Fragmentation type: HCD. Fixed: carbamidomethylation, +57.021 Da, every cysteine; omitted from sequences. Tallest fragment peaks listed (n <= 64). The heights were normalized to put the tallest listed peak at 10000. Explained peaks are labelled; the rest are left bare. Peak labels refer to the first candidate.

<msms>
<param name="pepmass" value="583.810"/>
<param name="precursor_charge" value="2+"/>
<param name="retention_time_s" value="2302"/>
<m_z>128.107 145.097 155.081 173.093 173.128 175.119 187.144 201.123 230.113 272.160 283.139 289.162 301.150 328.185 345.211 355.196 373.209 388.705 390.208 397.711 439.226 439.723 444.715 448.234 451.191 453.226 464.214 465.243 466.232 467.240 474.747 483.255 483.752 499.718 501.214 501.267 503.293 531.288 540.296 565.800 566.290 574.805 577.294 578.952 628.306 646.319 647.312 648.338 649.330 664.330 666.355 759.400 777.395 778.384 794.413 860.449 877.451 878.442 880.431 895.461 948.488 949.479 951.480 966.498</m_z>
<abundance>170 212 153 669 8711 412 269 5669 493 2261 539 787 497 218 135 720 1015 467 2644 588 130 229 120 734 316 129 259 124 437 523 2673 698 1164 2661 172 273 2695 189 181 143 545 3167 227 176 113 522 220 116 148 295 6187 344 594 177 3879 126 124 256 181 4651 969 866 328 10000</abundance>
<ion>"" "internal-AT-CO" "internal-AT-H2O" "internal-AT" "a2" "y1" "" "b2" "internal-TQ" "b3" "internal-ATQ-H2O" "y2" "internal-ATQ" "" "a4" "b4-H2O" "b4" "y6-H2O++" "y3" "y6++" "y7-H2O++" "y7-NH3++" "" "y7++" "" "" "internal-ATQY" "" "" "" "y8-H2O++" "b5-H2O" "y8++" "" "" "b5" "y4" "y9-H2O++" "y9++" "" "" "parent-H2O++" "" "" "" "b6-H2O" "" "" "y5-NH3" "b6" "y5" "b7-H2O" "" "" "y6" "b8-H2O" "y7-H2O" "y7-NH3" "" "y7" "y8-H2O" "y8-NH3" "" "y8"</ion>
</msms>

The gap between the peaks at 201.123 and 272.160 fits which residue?
The spacing comes out at 71.037. That corresponds to alanine (A), residue mass 71.037.

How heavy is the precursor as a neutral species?
Multiplying (m/z − 1.00728) by 2 gives a neutral mass of 1165.605 Da.

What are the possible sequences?
SIATQYLTNR (very strong, 99%)

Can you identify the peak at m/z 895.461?
You are looking at y7 at m/z 895.461, which corresponds to the last 7 residues (TQYLTNR), charge 1+.